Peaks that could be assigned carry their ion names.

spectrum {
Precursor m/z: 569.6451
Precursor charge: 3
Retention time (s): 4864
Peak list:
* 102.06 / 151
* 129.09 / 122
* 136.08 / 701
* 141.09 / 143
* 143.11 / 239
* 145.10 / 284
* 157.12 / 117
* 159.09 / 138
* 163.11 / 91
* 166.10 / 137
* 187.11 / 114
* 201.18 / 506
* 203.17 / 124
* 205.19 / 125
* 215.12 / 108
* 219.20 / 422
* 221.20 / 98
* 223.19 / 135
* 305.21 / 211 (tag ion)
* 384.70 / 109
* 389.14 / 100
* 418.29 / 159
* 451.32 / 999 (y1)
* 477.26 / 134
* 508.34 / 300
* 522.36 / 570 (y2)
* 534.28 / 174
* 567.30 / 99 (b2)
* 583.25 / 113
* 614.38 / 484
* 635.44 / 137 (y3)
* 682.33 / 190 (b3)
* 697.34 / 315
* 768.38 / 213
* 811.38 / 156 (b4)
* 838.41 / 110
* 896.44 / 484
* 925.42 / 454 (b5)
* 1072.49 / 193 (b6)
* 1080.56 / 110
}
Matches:
1. [iTRAQ8plex]-FDDENFIAK[iTRAQ8plex] - confident, 99%
Modifications: an iTRAQ 8-plex tag on the N-terminus and an iTRAQ 8-plex tag on K9 | Molecular formula: C64[13C]14H119N17[15N]2O23 | Monoisotopic mass: 1705.9137 Da | Share of listed intensity explained: 31% | Bonds covered: 7 of 8 | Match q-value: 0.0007 | Neutral mass: 1705.913 Da

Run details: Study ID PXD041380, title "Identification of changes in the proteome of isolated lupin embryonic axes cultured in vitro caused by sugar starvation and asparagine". Species listed for the study: Lupinus albus and Lupinus mutabilis. The study asks how sugar starvation and asparagine feeding change the proteome of lupin embryonic axes, with a focus on lipid breakdown, peroxisomes and autophagy. Embryonic axes of white lupin and Andean lupin were isolated from imbibed seeds and cultured for 96 h in the dark on Heller medium with or without 60 mM sucrose, each with or without 35 mM asparagine. Proteins were compared by multiplexed iTRAQ labelling in three independent experiments. Conditions of this sample: material: embryonic axes; time: 96 h in vitro culture; medium: Heller medium. The digestion used trypsin. These spectra were measured on Q Exactive.